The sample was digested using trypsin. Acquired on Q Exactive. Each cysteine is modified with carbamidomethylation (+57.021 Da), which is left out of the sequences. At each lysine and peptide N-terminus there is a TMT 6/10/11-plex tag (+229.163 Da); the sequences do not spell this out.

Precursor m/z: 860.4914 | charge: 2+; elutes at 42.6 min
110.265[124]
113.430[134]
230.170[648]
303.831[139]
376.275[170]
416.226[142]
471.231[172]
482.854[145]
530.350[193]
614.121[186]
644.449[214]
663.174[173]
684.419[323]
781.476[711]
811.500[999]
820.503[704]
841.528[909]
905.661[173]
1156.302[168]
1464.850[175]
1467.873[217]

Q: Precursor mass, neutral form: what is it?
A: 1718.968 Da, i.e. (m/z − 1.00728) × 2.

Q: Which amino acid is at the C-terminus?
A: Lysine, K.

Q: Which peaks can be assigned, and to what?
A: y1 (376.275) | y3 (530.350) | y5 (684.419) | y6 (781.476) | b2 (644.449) | b4-H3PO4 (841.528) | p-H3PO4++ (811.500) | intact tag (230.170)

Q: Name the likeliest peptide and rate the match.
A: GKQS(+79.97)PPGPGK
Est. probability: 99%